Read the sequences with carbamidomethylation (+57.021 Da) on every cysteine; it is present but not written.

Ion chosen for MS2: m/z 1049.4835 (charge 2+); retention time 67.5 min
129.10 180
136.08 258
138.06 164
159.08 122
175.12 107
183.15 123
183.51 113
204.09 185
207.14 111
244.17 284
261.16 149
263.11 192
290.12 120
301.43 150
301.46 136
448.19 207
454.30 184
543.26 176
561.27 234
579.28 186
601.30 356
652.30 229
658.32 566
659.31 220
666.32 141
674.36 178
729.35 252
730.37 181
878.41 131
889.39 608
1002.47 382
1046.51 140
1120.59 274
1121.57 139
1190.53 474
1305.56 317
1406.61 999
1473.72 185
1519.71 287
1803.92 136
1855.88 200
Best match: SAYGSLITDGMICAGPNEGGK
P(correct): 0.99
Competing matches: none close
Mods: only the fixed ones
Theoretical neutral mass: 2096.9507 Da
Mass error: +0.8 ppm
Explained intensity: 59%
Bond coverage: 11 of 20
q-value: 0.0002
Neutral mass: 2096.952 Da
Interpreted peaks: 261.16 y3, 601.30 y6, 658.32 y7, 729.35 y8, 889.39 y9, 1002.47 y10, 1190.53 y12, 1305.56 y13, 1406.61 y14, 1519.71 y15, 159.08 b2, 579.28 b6, 129.10 y1-H2O, 448.19 b5-H2O, 561.27 b6-H2O, 674.36 b7-H2O, 136.08 immonium Y

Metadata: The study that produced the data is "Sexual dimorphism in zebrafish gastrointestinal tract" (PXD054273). Species: Danio rerio. Conditions of this sample: material: gastrointestinal tract. The digesting enzyme was trypsin. Instrument and fragmentation method: Q Exactive HF, HCD.